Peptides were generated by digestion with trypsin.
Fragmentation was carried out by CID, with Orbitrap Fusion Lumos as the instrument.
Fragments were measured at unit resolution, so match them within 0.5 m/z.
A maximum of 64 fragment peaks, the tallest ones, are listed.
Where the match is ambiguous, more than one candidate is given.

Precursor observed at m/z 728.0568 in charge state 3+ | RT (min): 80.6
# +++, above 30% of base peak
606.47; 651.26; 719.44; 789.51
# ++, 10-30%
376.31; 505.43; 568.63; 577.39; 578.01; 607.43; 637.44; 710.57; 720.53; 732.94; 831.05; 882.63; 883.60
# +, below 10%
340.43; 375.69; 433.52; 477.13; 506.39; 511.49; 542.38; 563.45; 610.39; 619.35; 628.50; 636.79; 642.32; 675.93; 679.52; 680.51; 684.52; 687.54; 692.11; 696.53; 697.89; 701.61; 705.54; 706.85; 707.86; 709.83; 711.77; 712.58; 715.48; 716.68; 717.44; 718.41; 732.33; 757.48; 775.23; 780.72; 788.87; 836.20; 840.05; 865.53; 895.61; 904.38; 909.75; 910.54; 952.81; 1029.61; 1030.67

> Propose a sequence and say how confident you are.
[+229.1629]-ALQHADSSNFYITEK[+229.1629], probability 99%

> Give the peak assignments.
m/z 651.26: b10²⁺
m/z 606.47: y3
m/z 719.44: y4
m/z 607.43: y3 iso1
m/z 882.63: y5
m/z 577.39: b9²⁺
m/z 568.63: b9-H2O²⁺
m/z 505.43: y2
m/z 720.53: y4 iso1
m/z 376.31: y1
m/z 788.87: b12²⁺
m/z 542.38: b3
m/z 506.39: y2 iso1
m/z 679.52: b4
m/z 1029.61: y6

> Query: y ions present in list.
y1, y2, y3, y4, y5 and y6.

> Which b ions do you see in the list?
b3, b4, b9, b10 and b12.

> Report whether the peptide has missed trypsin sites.
Zero missed sites.

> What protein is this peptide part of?
Engulfment and cell motility protein 1 (ELMO1, Q92556), residues 50 to 64.